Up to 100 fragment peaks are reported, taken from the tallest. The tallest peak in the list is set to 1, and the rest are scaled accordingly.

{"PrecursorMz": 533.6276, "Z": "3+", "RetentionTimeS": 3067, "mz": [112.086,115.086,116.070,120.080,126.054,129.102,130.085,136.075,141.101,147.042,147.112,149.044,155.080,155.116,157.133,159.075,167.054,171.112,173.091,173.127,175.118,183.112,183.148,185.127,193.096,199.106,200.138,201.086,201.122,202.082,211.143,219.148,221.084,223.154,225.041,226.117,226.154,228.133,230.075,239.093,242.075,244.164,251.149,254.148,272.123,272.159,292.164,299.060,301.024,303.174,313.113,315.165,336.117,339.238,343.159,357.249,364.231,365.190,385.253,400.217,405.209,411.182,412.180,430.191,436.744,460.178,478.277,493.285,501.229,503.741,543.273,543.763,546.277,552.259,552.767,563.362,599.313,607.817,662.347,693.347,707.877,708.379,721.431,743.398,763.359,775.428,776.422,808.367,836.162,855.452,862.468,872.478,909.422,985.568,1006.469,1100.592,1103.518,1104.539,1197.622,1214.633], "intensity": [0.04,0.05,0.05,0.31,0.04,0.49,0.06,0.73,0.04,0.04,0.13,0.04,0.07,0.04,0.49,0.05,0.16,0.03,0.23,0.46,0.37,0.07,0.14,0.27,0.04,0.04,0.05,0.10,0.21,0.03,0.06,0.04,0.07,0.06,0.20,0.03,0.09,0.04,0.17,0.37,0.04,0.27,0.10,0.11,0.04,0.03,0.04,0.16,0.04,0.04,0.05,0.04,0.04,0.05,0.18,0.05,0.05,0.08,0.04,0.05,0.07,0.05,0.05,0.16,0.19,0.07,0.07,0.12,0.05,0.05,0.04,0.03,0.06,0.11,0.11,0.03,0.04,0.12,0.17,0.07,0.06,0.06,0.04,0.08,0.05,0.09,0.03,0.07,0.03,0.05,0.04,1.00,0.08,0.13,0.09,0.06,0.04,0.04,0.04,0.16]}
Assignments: y1 = 175.118, y3 = 405.209, y5 = 662.347, y6 = 775.428, y7 = 872.478, y7++ = 436.744, y8 = 985.568, y8++ = 493.285, y9 = 1100.592, y10 = 1214.633, y10++ = 607.817, y12++ = 707.877, y13++ = 743.398, b2 = 185.127, b3 = 272.159, y7-NH3 = 855.452, y10-NH3++ = 599.313, b3-H2O = 254.148, a2 = 157.133, a3 = 244.164, internal SIN = 315.165, internal PIK = 339.238, internal IND = 343.159, internal SIND = 430.191, imm. R-NH3 = 112.086, y12++ 13C = 708.379
Proposed peptide: IASINDLPIKETER - high, 99%
Modifications: none
Chemical formula: C69H119N19O24
Calculated mass: 1597.8675 Da
Share of listed intensity explained: 39%
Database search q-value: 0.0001
Probably mixed in: YGDSAPPTDFSFHR/3 at m/z 532.91, with b3 = 336.117, y4 = 546.277, y5 = 693.347, y6 = 808.367, y7 = 909.422, y8 = 1006.469, y9 = 1103.518

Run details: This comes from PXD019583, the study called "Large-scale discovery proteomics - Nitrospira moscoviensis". Sampled organism(s): Nitrospira moscoviensis. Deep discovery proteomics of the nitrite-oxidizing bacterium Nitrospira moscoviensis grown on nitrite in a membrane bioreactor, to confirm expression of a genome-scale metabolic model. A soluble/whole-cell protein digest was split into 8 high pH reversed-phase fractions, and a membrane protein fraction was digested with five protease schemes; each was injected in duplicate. The proteins underwent trypsin digestion. MS instrument: Q Exactive.